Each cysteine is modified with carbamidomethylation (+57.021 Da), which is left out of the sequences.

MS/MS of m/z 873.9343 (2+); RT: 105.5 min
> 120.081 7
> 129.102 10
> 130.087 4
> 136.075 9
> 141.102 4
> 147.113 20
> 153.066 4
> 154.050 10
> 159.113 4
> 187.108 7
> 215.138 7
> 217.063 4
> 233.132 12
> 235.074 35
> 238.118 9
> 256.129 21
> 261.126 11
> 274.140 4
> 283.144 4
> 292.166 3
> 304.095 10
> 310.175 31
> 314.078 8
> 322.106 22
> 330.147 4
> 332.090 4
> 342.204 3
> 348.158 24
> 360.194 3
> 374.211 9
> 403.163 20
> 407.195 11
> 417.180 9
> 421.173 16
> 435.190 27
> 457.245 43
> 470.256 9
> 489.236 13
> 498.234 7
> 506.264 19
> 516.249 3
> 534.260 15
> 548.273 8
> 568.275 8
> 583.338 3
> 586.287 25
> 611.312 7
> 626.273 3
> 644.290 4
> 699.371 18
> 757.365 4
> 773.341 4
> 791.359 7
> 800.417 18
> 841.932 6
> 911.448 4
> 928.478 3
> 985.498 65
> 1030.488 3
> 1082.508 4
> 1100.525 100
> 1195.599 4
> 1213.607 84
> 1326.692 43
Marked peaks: y9 at 1100.53, y10 at 1213.61, y8 at 985.50, y3 at 457.25, y11 at 1326.69, SM(ox) internal at 235.07, y2 at 310.18, SSM(ox)L internal at 435.19, y4 at 586.29, SM(ox)L internal at 348.16, SSM(ox) internal at 322.11, b3-H2O at 256.13, b4-H2O at 403.16, y1 at 147.11, a5 at 506.26, y5 at 699.37, y6 at 800.42, b4 at 421.17, b5 at 534.26, M(ox)LLD internal at 489.24, M(ox)L-CO internal at 233.13, M(ox)L internal at 261.13, y1-H2O at 129.10, SSM(ox)-H2O internal at 304.10, imm. Y at 136.08, M(ox)LL internal at 374.21, y4-H2O at 568.28, b2 at 187.11, imm. F at 120.08, TL internal at 215.14, p-CH4SO++ at 841.93, y9-H2O at 1082.51, y1-NH3 at 130.09, SM(ox)L-H2O internal at 330.15, y10-H2O at 1195.60, b3 at 274.14, y7-NH3 at 911.45, a2 at 159.11, SM(ox)-H2O internal at 217.06, y7 at 928.48, y2-H2O at 292.17, b10-H2O at 1030.49, b5-H2O at 516.25, LLD internal at 342.20
Ranking:
1. VSSM(ox)LLDGQTLEFYK | 0.99
PTMs: oxidation on M4; Elemental formula: C78H123N17O26S; Monoisotopic mass: 1745.8546 Da; Mass error: -0.3 ppm; Backbone bonds with an ion: 13 of 14; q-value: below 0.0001; Species: Chlamydomonas reinhardtii; Order taken from the database: V1-S2

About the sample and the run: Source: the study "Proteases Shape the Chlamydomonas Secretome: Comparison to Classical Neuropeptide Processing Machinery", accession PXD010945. The sample under study is from Chlamydomonas reinhardtii. The proteins were cleaved with trypsin. For these measurements the instrument was Orbitrap Fusion.